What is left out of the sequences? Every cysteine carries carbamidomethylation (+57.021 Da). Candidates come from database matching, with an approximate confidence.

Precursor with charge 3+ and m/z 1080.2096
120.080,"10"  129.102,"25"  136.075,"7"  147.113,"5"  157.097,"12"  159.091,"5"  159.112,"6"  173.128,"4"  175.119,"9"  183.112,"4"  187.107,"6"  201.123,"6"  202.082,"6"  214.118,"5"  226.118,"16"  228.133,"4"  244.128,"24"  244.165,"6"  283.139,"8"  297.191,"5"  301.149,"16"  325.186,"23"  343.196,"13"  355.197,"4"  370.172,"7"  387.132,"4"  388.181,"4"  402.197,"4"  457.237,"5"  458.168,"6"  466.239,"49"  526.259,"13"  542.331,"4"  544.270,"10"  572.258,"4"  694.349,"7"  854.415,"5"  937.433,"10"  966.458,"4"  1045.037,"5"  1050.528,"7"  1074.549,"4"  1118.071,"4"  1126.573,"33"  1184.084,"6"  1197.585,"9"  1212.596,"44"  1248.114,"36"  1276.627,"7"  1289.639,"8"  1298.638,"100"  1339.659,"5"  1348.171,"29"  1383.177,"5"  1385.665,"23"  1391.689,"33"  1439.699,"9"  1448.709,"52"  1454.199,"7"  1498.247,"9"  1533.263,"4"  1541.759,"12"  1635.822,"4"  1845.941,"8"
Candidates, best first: {"[+43.0058]-LSVNSVTAGDYSRPLHISTFINELDSGFR": "99%"}
Modifications: carbamylation on the N-terminus
Chemical formula: C142H220N40O47
Mass error: +0.5 ppm
Matched intensity: 89%
Bonds covered: 18 of 28
Protein: Translin (TSN, Q15631)
Measured neutral mass: 3237.607 Da
Order not fixed by the main ion series: V6-T7, S12-R13, P14-I17, F20-I21, N22-E23, L24-D25, S26-F28
Fragment annotation: 120.080 Imm-F, 129.102 a1, 136.075 Imm-Y, 157.097 b1, 159.112 int. SV-CO, 173.128 int. VT-CO, 175.119 y1, 183.112 int. VT-H2O, 187.107 int. SV, 201.123 int. VT, 202.082 int. NS, 214.118 int. VN, 226.118 b2-H2O, 228.133 int. IN, 244.128 b2, 283.139 int. SVN-H2O, 301.149 int. SVN, 325.186 b3-H2O, 343.196 b3, 388.181 int. SVNS, 402.197 int. NSVT, 457.237 b4, 466.239 y4, 526.259 b5-H2O, 544.270 b5, 694.349 y6, 937.433 y8, 1045.037 y18(2+), 1126.573 y19(2+), 1184.084 y20(2+), 1197.585 y10, 1212.596 y21(2+), 1248.114 y22(2+), 1289.639 y23-H2O(2+), 1298.638 y11, 1339.659 y24-NH3(2+), 1348.171 y24(2+), 1383.177 y25-NH3(2+), 1385.665 y12, 1391.689 y25(2+), 1439.699 y26-H2O(2+), 1448.709 y26(2+), 1498.247 y27(2+), 1541.759 y28(2+), 1845.941 y16

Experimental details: Biological source: Homo sapiens. Conditions of this sample: clinical group: histologically normal; time: fetal; material: heart; extract: basic reversed-phase peptide fractionation; method: basic reversed-phase fractionation, LTQ Orbitrap Elite; fraction: 17. Proteins were cut into peptides with trypsin. The data were collected using HCD fragmentation.